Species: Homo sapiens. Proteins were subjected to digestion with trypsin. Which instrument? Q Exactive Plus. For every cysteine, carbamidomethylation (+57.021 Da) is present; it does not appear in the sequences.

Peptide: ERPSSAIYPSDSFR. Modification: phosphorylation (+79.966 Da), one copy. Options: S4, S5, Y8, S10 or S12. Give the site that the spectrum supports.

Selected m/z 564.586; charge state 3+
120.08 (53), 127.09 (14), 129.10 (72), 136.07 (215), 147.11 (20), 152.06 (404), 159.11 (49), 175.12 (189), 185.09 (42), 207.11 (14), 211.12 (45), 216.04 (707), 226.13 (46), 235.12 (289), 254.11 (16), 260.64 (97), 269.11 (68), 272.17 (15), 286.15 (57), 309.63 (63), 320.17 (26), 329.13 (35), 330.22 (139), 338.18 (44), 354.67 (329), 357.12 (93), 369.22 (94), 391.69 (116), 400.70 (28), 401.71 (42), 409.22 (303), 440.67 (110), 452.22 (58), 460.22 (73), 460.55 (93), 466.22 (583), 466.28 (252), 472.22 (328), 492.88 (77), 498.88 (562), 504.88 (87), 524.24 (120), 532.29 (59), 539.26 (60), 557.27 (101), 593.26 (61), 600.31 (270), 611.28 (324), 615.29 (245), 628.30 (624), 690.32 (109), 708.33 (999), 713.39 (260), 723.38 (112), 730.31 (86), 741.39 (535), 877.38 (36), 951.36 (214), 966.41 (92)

Agreement with y6++ at 354.67 and y6 at 708.33 is found for Y8 but not for S10. The assignment to Y8 agrees with b6 at 628.30, b7 at 741.39 and y7 at 951.36, while the assignment to S5 does not. Compatible with b6 at 628.30, b7 at 741.39 and y7 at 951.36: Y8. Not compatible: S4. The modification is placed on Y8, which gives ERPSSAIY[Phospho]PSDSFR.

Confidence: 99%
Identified fragments:
y1: 175.12
y3: 409.22
y4: 524.24
y5: 611.28
y6: 708.33
y6++: 354.67
y7: 951.36
b2: 286.15
b5: 557.27
b6: 628.30
b7: 741.39
y4-NH3++: 254.11
y5-H2O: 593.26
y6-H2O: 690.32
b4-H2O: 452.22
b5-H2O: 539.26
b7-H2O: 723.38
b8-H2O: 966.41
a6: 600.31
a7: 713.39
int PS: 185.09
int IY[Phospho]-CO: 329.13
int IY[Phospho]: 357.12
F immonium: 120.08
Y(ph) immonium: 216.04